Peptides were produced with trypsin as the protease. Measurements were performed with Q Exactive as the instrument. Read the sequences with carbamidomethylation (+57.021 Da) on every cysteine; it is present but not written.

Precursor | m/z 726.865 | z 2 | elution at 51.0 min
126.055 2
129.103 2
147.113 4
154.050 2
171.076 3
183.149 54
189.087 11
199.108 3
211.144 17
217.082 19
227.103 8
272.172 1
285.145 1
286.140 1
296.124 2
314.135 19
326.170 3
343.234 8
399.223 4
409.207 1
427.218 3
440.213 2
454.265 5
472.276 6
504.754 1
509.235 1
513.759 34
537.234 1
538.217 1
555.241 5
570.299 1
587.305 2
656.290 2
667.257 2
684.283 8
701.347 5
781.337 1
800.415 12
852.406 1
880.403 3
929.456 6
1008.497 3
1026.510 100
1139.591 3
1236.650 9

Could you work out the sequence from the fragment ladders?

The 2+ precursor ion, m/z 726.865, has neutral mass 1451.715 Da.

y ions, from the C-terminus, starting at water plus a proton (19.018):
y1 147.113: +128.095 = K
y3 343.234: +196.121 = maybe P + V; order not shown
y4 472.276: +129.042 = E
y5 587.305: +115.029 = D
y6 701.347: +114.042 = N
y7 800.415: +99.068 = V
y8 929.456: +129.041 = E
y9 1026.510: +97.054 = P
y10 1139.591: +113.081 = L/I
y11 1236.650: +97.059 = P
The gap from the last y ion to the whole peptide (MH+) is 216.07, which corresponds to maybe D + T, or E + S; order not shown

b series, N-terminal residue first, counted from a proton (1.007):
b2 217.082: +216.075 = maybe D + T, or E + S; order not shown
b3 314.135: +97.053 = P
b4 427.218: +113.083 = L/I

From these steps alone: [216.075 Da]PLPEVNDE[196.121 Da]K. L is written for L/I.

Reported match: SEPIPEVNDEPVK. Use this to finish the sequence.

216.075 Da is SE, whose residues add up to 216.075.
196.121 Da is PV, whose residues add up to 196.121.
Peptide mass: 1451.714 Da (calculated).

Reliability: 99%
Fragment ions:
129.10  y1-18
147.11  y1
183.15  PI-28 internal
189.09  a2
199.11  EP-28 internal
211.14  PI internal
217.08  b2
227.10  EP internal
286.14  a3
296.12  b3-18
314.14  b3
326.17  PEV internal
343.23  y3
399.22  a4
409.21  b4-18
427.22  b4
440.21  PEVN internal
454.27  y4-18
472.28  y4
504.75  y9-18(2+)
513.76  y9(2+)
555.24  PEVND internal
570.30  y10(2+)
587.31  y5
684.28  PEVNDE internal
701.35  y6
800.42  y7
929.46  y8
1008.50  y9-18
1026.51  y9
1139.59  y10
1236.65  y11